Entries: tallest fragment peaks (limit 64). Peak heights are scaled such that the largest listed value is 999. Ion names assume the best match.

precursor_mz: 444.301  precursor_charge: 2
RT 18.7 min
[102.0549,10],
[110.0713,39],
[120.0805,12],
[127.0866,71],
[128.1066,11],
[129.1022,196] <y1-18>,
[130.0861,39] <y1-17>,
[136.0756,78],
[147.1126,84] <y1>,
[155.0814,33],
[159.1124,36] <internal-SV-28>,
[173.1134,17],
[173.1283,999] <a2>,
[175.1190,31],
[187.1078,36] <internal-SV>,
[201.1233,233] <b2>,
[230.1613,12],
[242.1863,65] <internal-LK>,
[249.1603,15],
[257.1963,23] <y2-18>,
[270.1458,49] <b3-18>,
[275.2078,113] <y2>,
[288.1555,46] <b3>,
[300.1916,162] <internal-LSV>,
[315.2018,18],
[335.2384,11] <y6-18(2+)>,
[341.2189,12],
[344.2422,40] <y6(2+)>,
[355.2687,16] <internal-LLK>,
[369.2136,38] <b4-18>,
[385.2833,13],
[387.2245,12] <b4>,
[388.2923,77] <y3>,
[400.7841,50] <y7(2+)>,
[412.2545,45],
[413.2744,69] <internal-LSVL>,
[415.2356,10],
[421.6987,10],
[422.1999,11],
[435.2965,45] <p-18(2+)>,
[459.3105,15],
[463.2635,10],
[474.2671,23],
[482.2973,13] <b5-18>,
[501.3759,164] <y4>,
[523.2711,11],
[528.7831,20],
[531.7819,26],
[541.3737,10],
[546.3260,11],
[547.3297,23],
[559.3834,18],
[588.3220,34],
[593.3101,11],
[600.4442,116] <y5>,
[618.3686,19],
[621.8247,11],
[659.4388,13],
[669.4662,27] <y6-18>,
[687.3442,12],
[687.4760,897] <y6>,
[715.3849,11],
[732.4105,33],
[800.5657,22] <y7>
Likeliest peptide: SLSVLLKK
Match confidence: firm
Alternatives: none found
PTMs: none
Molecular formula: C41H78N10O11
Calculated mass: 886.5852 Da
Bond coverage: 7 of 7
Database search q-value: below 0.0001

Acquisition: Sample origin: Akkermansia muciniphila ATCC BAA-835. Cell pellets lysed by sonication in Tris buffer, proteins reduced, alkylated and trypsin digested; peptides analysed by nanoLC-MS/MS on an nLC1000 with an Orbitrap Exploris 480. Sample conditions: strain: MucT (ATCC BAA-835); material: cells; medium: basal medium; treatment: vehicle control; time: 21 h. Protease used: trypsin. Recorded with HCD fragmentation (instrument: Orbitrap Exploris 480).